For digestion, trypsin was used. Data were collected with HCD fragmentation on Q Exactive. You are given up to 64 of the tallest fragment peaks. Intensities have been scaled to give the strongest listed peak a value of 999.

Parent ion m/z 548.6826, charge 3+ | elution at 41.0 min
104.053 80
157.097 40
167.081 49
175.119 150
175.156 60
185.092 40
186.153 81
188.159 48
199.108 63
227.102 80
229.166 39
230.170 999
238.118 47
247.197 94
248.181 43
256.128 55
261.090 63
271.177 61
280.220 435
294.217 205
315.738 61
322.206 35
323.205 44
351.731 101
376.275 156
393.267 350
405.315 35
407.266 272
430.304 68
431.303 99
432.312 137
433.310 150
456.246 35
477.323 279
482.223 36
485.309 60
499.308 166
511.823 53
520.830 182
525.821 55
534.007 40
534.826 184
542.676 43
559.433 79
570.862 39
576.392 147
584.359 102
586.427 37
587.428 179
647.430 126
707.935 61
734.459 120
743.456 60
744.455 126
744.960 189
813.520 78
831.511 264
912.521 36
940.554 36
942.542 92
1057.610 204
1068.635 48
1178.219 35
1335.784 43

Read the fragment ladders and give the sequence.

The uncharged mass of the precursor at m/z 548.6826 (3+) is 1643.026 Da.

y series | from C-terminus | start H2O + H+ (19.018):
y1 376.275: +357.257 = K(+229.16)
y2 477.323: +101.048 = T
y3 576.392: +99.069 = V
y4 647.430: +71.038 = A
y5 734.459: +87.029 = S
y6 831.511: +97.052 = P
y8 1057.610: +226.099 = perhaps E + P (order unknown)
MH+ minus the last y ion: 586.42 = K(+229.16) with the terminal +229.16

b series, N-terminal residue first, counted from a proton (1.007):
b1 587.428: +586.421 = K(+229.16) with the terminal +229.16
b3 813.520: +226.092 = perhaps E + P (order unknown)
b(n) 1068.635: +255.115 = a gap, left open
How far from the last b ion to MH+ minus water? 557.39 = a gap, left open

Together the steps give [TMT6plex]-K[TMT6plex](226.092 Da)PSAVTK[TMT6plex], with each open stretch written as its mass.

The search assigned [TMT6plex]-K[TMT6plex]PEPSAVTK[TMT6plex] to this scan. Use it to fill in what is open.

The gap of 226.092 is PE, calculated 226.095.
Its calculated mass is 1643.023 Da, and the precursor gives 1643.026.

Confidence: 99%
Fragment matches: 376.275 [y1] | 477.323 [y2] | 576.392 [y3] | 647.430 [y4] | 734.459 [y5] | 831.511 [y6] | 1057.610 [y8] | 587.428 [b1] | 294.217 [b1++] | 813.520 [b3] | 407.266 [b3++] | 499.308 [b5++] | 1068.635 [b6] | 534.826 [b6++] | 584.359 [b7++] | 942.542 [y7-H2O] | 525.821 [b6-H2O++] | 559.433 [a1] | 542.676 [precursor-H2O+++] | 238.118 [internal-PSA-H2O] | 256.128 [internal-PSA] | 456.246 [internal-PSAVT] | 482.223 [internal-PEPSA] | 230.170 [tag ion]